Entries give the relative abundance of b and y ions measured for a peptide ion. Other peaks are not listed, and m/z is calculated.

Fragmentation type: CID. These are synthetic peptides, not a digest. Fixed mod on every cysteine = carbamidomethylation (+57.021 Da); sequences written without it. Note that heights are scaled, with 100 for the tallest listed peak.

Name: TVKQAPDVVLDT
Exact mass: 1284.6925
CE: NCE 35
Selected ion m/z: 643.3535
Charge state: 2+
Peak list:
235.092  13 "y2", 348.177  20 "y3", 447.245  13 "y4"
457.277  7 "b4", 469.769  33 "b9^2", 526.311  33 "b10^2"
528.314  73 "b5", 543.295  7 "y10^2", 583.824  100 "b11^2"
592.830  13 "y11^2", 625.367  87 "b6", 740.394  13 "b7"
758.393  53 "y7", 829.430  13 "y8", 839.462  40 "b8"
938.531  73 "b9", 957.489  13 "y9", 1051.615  33 "b10"
1085.584  20 "y10"
//

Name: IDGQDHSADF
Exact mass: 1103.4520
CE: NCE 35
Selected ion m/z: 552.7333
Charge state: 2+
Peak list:
166.086  12 "y1", 229.118  30 "b2", 281.113  30 "y2"
286.140  5 "b3", 346.138  5 "y6^2", 352.150  5 "y3"
377.162  3 "b7^2", 410.167  5 "y7^2", 414.198  8 "b4"
439.182  35 "y4", 470.194  100 "b9^2", 496.191  33 "y9^2"
529.225  39 "b5", 576.241  9 "y5", 666.284  17 "b6"
691.268  23 "y6", 753.316  8 "b7", 819.327  3 "y7"
824.353  47 "b8", 876.348  86 "y8", 939.380  76 "b9"
991.375  17 "y9"
//

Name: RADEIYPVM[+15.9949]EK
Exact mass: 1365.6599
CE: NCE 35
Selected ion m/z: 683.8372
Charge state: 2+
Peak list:
228.146  2 "b2", 276.155  6 "y2", 343.172  27 "b3"
423.191  19 "y3", 472.215  15 "b4", 522.259  2 "y4"
546.263  1 "b9^2", 585.299  21 "b5", 619.312  51 "y5"
748.362  100 "b6", 782.375  13 "y6", 845.415  3 "b7"
895.459  8 "y7", 944.484  42 "b8", 1024.502  19 "y8"
1091.519  16 "b9", 1139.529  2 "y9", 1210.566  2 "y10"
1220.562  13 "b10"
//

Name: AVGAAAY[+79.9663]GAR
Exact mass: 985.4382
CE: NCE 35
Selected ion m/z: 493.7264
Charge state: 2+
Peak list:
171.113  17 "b2", 175.119  4 "y1", 228.134  18 "b3"
246.156  4 "y2", 299.171  35 "b4", 303.178  27 "y3"
344.644  8 "y6^2", 370.208  37 "b5", 380.163  2 "y7^2"
408.674  57 "y8^2", 441.246  23 "b6", 458.208  9 "y9^2"
546.207  44 "y4", 617.244  83 "y5", 684.275  22 "b7"
688.281  100 "y6", 741.297  4 "b8", 759.319  10 "y7"
812.334  6 "b9", 816.340  98 "y8"
//

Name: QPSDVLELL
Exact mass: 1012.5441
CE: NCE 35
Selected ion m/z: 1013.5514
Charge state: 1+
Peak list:
428.178  3 "b4", 487.313  5 "y4", 527.246  6 "b5"
640.330  13 "b6", 701.408  4 "y6", 769.373  36 "b7"
788.440  1 "y7", 882.457  100 "b8", 885.493  3 "y8"
//